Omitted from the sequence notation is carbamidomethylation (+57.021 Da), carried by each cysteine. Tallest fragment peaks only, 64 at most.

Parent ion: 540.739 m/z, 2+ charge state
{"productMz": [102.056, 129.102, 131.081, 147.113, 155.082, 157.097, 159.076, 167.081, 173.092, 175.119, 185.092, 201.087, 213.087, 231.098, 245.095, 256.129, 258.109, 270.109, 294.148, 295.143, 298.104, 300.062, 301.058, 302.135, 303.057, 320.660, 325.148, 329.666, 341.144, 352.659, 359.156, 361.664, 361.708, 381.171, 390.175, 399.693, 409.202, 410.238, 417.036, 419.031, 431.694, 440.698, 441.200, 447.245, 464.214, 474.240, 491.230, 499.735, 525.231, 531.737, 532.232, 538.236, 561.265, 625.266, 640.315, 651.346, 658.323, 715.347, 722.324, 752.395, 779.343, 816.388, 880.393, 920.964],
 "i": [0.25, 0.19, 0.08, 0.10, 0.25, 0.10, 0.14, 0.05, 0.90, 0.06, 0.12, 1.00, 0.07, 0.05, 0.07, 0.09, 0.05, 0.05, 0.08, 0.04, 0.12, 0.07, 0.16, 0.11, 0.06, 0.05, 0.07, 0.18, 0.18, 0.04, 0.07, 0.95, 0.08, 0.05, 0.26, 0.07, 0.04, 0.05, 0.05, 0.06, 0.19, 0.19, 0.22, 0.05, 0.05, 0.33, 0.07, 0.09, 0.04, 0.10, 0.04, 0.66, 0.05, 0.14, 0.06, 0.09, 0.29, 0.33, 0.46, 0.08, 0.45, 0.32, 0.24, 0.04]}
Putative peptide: AETGPSPM[+15.9949]M[+15.9949]K [99%]
Matched intensity: 85%
Bonds covered: 7 of 9
Protein match: Small ribosomal subunit protein bS6 (rpsF, Q2SWJ9)
Protein's organism: Burkholderia thailandensis
Neutral mass: 1079.463 Da
Residues the ladder does not order: A1-E2, P7-M8
Assigned peaks: 201.087 = b2, 361.664 = y6^2, 173.092 = a2, 538.236 = y4, 722.324 = y6, 779.343 = y7, 474.240 = y4-CH4SO, 715.347 = y7-CH4SO, 816.388 = y8-CH4SO, 658.323 = y6-CH4SO, 390.175 = y7^2, 102.056 = imm E, 155.082 = int(GP), 880.393 = y8, 441.200 = y8^2+i, 440.698 = y8^2, 431.694 = y8-H2O^2, 129.102 = y1-H2O, 329.666 = y6-CH4SO^2, 341.144 = b4-H2O, 625.266 = y5, 159.076 = int(TG), 185.092 = int(PS), 302.135 = b3, 147.113 = y1, 531.737 = p-H2O^2, 157.097 = int(PS-CO), 256.129 = int(TGP), 294.148 = y2, 131.081 = int(TG-CO), 213.087 = int(ET-H2O), 359.156 = b4, 245.095 = int(PM[+15.9949]), 231.098 = int(ET), 381.171 = y7-H2O^2, 167.081 = int(PS-H2O), 525.231 = b6-H2O, 352.659 = y6-H2O^2

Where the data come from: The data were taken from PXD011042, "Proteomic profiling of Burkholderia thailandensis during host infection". Organisms in this study: Homo sapiens and Burkholderia thailandensis. Sample details: extract: total lysate (input); fraction: gel band 9. Digest: trypsin. Instrument for these spectra: Q Exactive.